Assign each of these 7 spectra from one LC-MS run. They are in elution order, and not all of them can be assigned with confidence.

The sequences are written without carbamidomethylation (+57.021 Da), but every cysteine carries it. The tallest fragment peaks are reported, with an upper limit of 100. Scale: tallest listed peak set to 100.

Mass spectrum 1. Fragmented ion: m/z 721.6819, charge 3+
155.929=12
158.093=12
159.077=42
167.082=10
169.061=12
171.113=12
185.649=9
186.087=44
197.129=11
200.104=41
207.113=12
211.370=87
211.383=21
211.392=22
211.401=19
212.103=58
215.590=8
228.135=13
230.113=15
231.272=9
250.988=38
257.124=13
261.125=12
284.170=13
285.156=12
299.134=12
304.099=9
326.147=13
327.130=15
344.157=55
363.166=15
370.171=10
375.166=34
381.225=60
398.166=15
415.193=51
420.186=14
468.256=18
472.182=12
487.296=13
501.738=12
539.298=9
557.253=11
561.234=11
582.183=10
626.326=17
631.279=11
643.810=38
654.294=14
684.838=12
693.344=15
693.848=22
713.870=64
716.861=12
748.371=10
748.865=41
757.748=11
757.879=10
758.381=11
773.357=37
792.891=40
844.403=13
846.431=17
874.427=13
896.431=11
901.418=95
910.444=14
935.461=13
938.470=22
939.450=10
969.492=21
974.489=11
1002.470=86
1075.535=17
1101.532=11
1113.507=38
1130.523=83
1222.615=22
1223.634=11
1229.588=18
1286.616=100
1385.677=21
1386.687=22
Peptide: ASANAYAQVGVQTGAM[Oxidation]SASPHK at M+1
Estimated probability: 99%
Also possible: n/a
Calculated monoisotopic mass: 2161.0222 Da; Protein: Flagellar secretion chaperone FliS (fliS, Q0JYM9); Residues: 5-26
What each peak is: 284.17 = y(2), 381.23 = y(3), 468.26 = y(4), 539.30 = y(5), 626.33 = y(6), 773.36 = y(7), 844.40 = y(8), 901.42 = y(9), 1002.47 = y(10), 501.74 = y(10)++, 1130.52 = y(11), 1229.59 = y(12), 1286.62 = y(13), 643.81 = y(13)++, 1385.68 = y(14), 693.34 = y(14)++, 792.89 = y(16)++, 874.43 = y(17)++, 159.08 = b(2), 230.11 = b(3), 344.16 = b(4), 415.19 = b(5), 938.47 = y(10)-CH4SO, 1113.51 = y(11)-NH3, 557.25 = y(11)-NH3++, 1222.62 = y(13)-CH4SO, 684.84 = y(14)-NH3++, 748.37 = y(15)-H2O++, 748.87 = y(15)-NH3++, 212.10 = b(3)-H2O, 326.15 = b(4)-H2O, 327.13 = b(4)-NH3, 398.17 = b(5)-NH3, 561.23 = b(6)-NH3, 631.28 = b(7)-H2O, 158.09 = int. AN-CO, 186.09 = int. AN, 200.10 = int. AQ, 228.14 = int. QV, 257.12 = int. ANA, 285.16 = int. QVG, 363.17 = int. YAQ, 420.19 = int. ANAY, 693.85 = y(14)++ M+1, 1386.69 = y(14) M+1

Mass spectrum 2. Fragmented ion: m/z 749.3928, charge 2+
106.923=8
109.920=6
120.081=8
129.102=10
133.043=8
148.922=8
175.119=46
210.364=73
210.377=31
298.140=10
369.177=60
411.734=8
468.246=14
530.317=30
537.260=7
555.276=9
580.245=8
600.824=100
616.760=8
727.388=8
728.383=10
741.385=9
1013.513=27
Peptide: [Delta:H(2)C(2)]-VGDAVSAQVDAQRR
Estimated probability: 40%
Also possible: n/a
What each peak is: 175.12 = y(1), 530.32 = y(4), 600.82 = y(11)++, 298.14 = b(3), 369.18 = b(4), 468.25 = b(5), 555.28 = b(6), 727.39 = y(6)-NH3, 1013.51 = y(9)-NH3

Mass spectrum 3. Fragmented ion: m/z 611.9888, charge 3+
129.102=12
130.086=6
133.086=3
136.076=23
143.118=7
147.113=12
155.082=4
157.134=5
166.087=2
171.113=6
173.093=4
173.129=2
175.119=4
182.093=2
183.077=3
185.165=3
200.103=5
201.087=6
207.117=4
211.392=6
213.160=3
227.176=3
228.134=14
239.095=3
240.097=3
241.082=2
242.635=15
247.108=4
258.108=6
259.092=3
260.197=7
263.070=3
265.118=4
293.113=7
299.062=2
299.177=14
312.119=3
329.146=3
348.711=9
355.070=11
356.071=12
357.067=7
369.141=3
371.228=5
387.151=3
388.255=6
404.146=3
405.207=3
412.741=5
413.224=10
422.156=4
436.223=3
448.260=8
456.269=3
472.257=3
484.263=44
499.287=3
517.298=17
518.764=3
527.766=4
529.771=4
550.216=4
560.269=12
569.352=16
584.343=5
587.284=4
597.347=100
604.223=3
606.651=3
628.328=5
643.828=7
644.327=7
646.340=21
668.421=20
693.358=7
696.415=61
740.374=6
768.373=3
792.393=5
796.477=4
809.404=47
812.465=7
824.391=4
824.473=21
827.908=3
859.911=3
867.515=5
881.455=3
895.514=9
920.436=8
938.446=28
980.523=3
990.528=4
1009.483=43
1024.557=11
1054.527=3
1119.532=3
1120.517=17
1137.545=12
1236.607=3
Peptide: RQQALVQAEYEEQLK at M+1
Estimated probability: 99%
Also possible: n/a
Calculated monoisotopic mass: 1831.9428 Da; Protein: RNB domain-containing ribonuclease (H16_A3163, Q0K6Y3); Residues: 138-152
What each peak is: 147.11 = y(1), 260.20 = y(2), 388.26 = y(3), 517.30 = y(4), 646.34 = y(5), 809.40 = y(6), 405.21 = y(6)++, 938.45 = y(7), 1009.48 = y(8), 1137.55 = y(9), 1236.61 = y(10), 413.22 = b(3), 207.12 = b(3)++, 484.26 = b(4), 242.64 = b(4)++, 597.35 = b(5), 299.18 = b(5)++, 696.42 = b(6), 348.71 = b(6)++, 824.47 = b(7), 412.74 = b(7)++, 895.51 = b(8), 448.26 = b(8)++, 1024.56 = b(9), 129.10 = y(1)-H2O, 130.09 = y(1)-NH3, 371.23 = y(3)-NH3, 499.29 = y(4)-H2O, 628.33 = y(5)-H2O, 920.44 = y(7)-H2O, 1119.53 = y(9)-H2O, 1120.52 = y(9)-NH3, 560.27 = y(9)-H2O++, 456.27 = a(4), 569.35 = a(5), 668.42 = a(6), 796.48 = a(7), 867.52 = a(8), 173.09 = int. AE-CO, 183.08 = int. AE-H2O, 185.17 = int. LV-CO, 200.10 = int. QA, 201.09 = int. AE, 213.16 = int. LV, 228.13 = int. VQ, 240.10 = int. EQ-H2O, 241.08 = int. EE-H2O, 258.11 = int. EQ, 259.09 = int. EE, 265.12 = int. EY-CO, 293.11 = int. EY, 329.15 = int. QAE, 369.14 = int. EEQ-H2O, 387.15 = int. EEQ, 404.15 = int. EYE-H2O, 422.16 = int. EYE, 550.22 = int. YEEQ, 136.08 = imm. Y

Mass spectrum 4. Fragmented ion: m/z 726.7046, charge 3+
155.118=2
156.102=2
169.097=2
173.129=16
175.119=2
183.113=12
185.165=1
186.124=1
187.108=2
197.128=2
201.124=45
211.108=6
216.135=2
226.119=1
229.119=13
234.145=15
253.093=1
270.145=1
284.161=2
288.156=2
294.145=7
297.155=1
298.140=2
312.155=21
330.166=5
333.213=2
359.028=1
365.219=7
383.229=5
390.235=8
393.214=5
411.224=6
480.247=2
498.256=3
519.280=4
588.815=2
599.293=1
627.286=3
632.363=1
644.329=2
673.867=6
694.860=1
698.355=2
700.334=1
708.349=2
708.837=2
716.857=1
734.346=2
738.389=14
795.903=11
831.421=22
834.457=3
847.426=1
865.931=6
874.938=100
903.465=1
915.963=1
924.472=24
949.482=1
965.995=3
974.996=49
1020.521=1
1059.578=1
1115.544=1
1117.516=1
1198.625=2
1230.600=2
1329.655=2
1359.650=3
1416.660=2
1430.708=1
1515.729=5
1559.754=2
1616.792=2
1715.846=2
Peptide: EVTVSADEGIRADTTLEGVSK at M+1
Estimated probability: 99%
Also possible: n/a
Calculated monoisotopic mass: 2176.0859 Da; Protein: Acetyl-CoA C-acyltransferase (H16_A1528, Q0KBG1); Residues: 211-231
What each peak is: 234.15 = y(2), 333.21 = y(3), 390.24 = y(4), 519.28 = y(5), 632.36 = y(6), 834.46 = y(8), 949.48 = y(9), 1020.52 = y(10), 588.82 = y(11)++, 673.87 = y(13)++, 738.39 = y(14)++, 795.90 = y(15)++, 831.42 = y(16)++, 874.94 = y(17)++, 924.47 = y(18)++, 975.00 = y(19)++, 229.12 = b(2), 330.17 = b(3), 216.14 = y(2)-H2O, 187.11 = y(4)-NH3++, 865.93 = y(17)-H2O++, 915.96 = y(18)-NH3++, 966.00 = y(19)-H2O++, 211.11 = b(2)-H2O, 312.16 = b(3)-H2O, 411.22 = b(4)-H2O, 498.26 = b(5)-H2O, 201.12 = a(2), 270.15 = int. TVS-H2O, 288.16 = int. TVS

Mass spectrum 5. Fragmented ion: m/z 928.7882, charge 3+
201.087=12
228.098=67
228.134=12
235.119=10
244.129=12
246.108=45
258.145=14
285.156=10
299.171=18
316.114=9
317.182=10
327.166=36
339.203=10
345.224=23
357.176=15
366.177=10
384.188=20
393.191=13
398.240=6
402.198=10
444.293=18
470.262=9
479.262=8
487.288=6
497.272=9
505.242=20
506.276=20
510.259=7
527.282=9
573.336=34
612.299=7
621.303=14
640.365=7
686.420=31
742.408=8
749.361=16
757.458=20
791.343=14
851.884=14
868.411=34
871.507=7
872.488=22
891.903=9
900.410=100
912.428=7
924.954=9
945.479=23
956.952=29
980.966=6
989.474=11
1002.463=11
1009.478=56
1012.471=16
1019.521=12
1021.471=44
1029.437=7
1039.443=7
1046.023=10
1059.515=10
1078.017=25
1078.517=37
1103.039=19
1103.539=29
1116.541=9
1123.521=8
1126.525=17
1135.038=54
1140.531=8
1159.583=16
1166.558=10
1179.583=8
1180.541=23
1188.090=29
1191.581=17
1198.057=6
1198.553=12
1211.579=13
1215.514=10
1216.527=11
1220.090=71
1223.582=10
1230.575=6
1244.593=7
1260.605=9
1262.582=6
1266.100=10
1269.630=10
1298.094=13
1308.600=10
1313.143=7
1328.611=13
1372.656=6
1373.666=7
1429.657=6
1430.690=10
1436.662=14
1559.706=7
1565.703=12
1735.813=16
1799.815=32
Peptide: SASVGLNIELPHEQQGNPYQDIAM[Oxidation]R at M+1
Estimated probability: 99%
Also possible: n/a
Calculated monoisotopic mass: 2782.3344 Da
What each peak is: 393.19 = y(3), 506.28 = y(4), 621.30 = y(5), 749.36 = y(6), 912.43 = y(7), 1009.48 = y(8), 505.24 = y(8)++, 1123.52 = y(9), 1180.54 = y(10), 1308.60 = y(11), 1436.66 = y(12), 1565.70 = y(13), 851.88 = y(14)++, 1799.82 = y(15), 900.41 = y(15)++, 956.95 = y(16)++, 1021.47 = y(17)++, 1078.02 = y(18)++, 1135.04 = y(19)++, 1191.58 = y(20)++, 1220.09 = y(21)++, 1269.63 = y(22)++, 1313.14 = y(23)++, 246.11 = b(3), 402.20 = b(5), 742.41 = b(8), 366.18 = y(6)-H2O++, 945.48 = y(8)-CH4SO, 1059.52 = y(9)-CH4SO, 1116.54 = y(10)-CH4SO, 1372.66 = y(12)-CH4SO, 1735.81 = y(15)-CH4SO, 868.41 = y(15)-CH4SO++, 891.90 = y(15)-NH3++, 924.95 = y(16)-CH4SO++, 989.47 = y(17)-CH4SO++, 1012.47 = y(17)-H2O++, 1046.02 = y(18)-CH4SO++, 1103.04 = y(19)-CH4SO++, 1126.53 = y(19)-NH3++, 1159.58 = y(20)-CH4SO++, 1188.09 = y(21)-CH4SO++, 1211.58 = y(21)-NH3++, 228.10 = b(3)-H2O, 327.17 = b(4)-H2O, 384.19 = b(5)-H2O, 497.27 = b(6)-H2O, 612.30 = b(7)-NH3, 228.13 = int. LN, 235.12 = int. PH, 244.13 = int. SVG, 258.15 = int. ASV, 285.16 = int. GLN, 357.18 = int. NIE, 398.24 = int. GLNI, 470.26 = int. LNIE, 1078.52 = y(18)++ M+1, 1103.54 = y(19)-CH4SO++ M+1, 1373.67 = y(12)-CH4SO M+1

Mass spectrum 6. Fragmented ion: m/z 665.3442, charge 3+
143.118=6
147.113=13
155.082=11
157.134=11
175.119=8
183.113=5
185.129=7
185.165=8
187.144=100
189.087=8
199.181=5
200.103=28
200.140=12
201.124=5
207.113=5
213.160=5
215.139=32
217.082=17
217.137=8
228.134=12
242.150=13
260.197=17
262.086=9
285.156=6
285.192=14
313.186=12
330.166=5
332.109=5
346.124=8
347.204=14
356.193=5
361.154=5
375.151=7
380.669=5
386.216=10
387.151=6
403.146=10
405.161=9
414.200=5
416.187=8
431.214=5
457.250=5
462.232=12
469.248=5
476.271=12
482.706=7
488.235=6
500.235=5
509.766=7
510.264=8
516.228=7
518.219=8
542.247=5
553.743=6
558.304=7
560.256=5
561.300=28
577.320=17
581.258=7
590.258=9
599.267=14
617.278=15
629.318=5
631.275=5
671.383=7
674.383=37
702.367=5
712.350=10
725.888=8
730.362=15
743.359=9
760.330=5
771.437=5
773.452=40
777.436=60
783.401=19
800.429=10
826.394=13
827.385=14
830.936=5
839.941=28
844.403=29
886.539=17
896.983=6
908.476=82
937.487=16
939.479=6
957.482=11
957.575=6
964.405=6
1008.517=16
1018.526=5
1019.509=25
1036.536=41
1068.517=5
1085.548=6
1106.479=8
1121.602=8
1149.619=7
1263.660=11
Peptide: TLSEEGINIQMISTSEIK at M+1
Estimated probability: 99%
Also possible: n/a
Calculated monoisotopic mass: 1992.0085 Da; Protein: Aspartokinase (lysC, Q0KCA5); Residues: 373-390
What each peak is: 147.11 = y(1), 260.20 = y(2), 476.27 = y(4), 577.32 = y(5), 777.44 = y(7), 908.48 = y(8), 1036.54 = y(9), 1149.62 = y(10), 1263.66 = y(11), 215.14 = b(2), 431.21 = b(4), 560.26 = b(5), 617.28 = b(6), 730.36 = b(7), 844.40 = b(8), 957.48 = b(9), 1085.55 = b(10), 1018.53 = y(9)-H2O, 1019.51 = y(9)-NH3, 509.77 = y(9)-H2O++, 937.49 = y(17)-H2O++, 542.25 = b(5)-H2O, 599.27 = b(6)-H2O, 712.35 = b(7)-H2O, 826.39 = b(8)-H2O, 827.39 = b(8)-NH3, 939.48 = b(9)-H2O, 1068.52 = b(10)-NH3, 187.14 = a(2), 702.37 = a(7), 183.11 = int. LS-H2O, 189.09 = int. ST, 200.14 = int. IN-CO, 201.12 = int. LS, 217.08 = int. SE, 228.13 = int. IN, 242.15 = int. IQ, 285.16 = int. GIN, 330.17 = int. LSE, 346.12 = int. SEE, 356.19 = int. NIQ, 403.15 = int. SEEG, 405.16 = int. STSE, 414.20 = int. EGIN, 510.26 = y(9)-H2O++ M+1

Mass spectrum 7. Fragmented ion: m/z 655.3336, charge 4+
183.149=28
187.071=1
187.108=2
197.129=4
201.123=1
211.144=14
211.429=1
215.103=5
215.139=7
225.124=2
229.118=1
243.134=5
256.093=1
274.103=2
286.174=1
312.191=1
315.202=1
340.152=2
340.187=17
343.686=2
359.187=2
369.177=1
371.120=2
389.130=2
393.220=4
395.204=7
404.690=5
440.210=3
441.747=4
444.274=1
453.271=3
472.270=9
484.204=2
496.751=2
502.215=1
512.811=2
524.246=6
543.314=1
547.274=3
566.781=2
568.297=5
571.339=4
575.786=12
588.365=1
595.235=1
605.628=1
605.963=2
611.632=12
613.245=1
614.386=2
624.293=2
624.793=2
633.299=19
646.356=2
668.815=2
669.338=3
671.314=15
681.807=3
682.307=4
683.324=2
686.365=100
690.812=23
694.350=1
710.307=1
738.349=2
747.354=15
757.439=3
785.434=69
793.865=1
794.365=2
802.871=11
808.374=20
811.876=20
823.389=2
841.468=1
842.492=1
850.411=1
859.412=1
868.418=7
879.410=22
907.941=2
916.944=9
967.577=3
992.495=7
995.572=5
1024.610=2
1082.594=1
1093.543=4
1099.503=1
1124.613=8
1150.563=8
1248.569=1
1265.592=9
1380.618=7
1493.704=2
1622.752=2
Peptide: RAMIVDVPIELDN[Deamidated]GTIAHFEGYR at M+1
Estimated probability: 90%
Also possible: n/a
Calculated monoisotopic mass: 2616.3006 Da; Protein: Glutamate dehydrogenase (gdhA1, Q0KEF0); Residues: 57-79
What each peak is: 395.20 = y(3), 524.25 = y(4), 671.31 = y(5), 808.37 = y(6), 404.69 = y(6)++, 879.41 = y(7), 440.21 = y(7)++, 992.50 = y(8), 496.75 = y(8)++, 1093.54 = y(9), 547.27 = y(9)++, 1150.56 = y(10), 575.79 = y(10)++, 1265.59 = y(11), 633.30 = y(11)++, 1380.62 = y(12), 690.81 = y(12)++, 1493.70 = y(13), 747.35 = y(13)++, 1622.75 = y(14), 811.88 = y(14)++, 868.42 = y(15)++, 916.94 = y(16)++, 611.63 = y(16)+++, 359.19 = b(3), 472.27 = b(4), 571.34 = b(5), 286.17 = b(5)++, 686.37 = b(6), 343.69 = b(6)++, 785.43 = b(7), 393.22 = b(7)++, 441.75 = b(8)++, 995.57 = b(9), 1124.61 = b(10), 566.78 = y(10)-H2O++, 1248.57 = y(11)-NH3, 624.29 = y(11)-H2O++, 681.81 = y(12)-H2O++, 738.35 = y(13)-H2O++, 802.87 = y(14)-H2O++, 859.41 = y(15)-H2O++, 907.94 = y(16)-H2O++, 669.34 = b(6)-NH3, 444.27 = a(4), 757.44 = a(7), 967.58 = a(9), 183.15 = int. PI-CO, 187.07 = int. EG, 187.11 = int. VD-CO, 197.13 = int. VP, 201.12 = int. LD-CO, 211.14 = int. PI, 215.10 = int. VD, 215.14 = int. TI, 225.12 = int. IE-H2O, 229.12 = int. LD, 243.13 = int. IE, 256.09 = int. N[Deamidated]GT-H2O, 274.10 = int. N[Deamidated]GT, 340.19 = int. PIE, 389.13 = int. DN[Deamidated]GT, 453.27 = int. PIEL, 568.30 = int. PIELD, 683.32 = int. PIELDN[Deamidated], 624.79 = y(11)-H2O++ M+1, 682.31 = y(12)-H2O++ M+1

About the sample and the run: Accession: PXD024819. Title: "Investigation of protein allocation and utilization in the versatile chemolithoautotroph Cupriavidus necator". Sample origin: Cupriavidus necator H16. Sample details: strain: H16 (DSM 428); genome: GCA_000009285.2; material: whole cells; setting: chemostat steady state; medium: minimal medium, ammonium limitation (fructose carbon source); dilution rate: 0.25 per hour. Cleaved with trypsin. The instrument was Q Exactive HF, and the fragmentation method was HCD.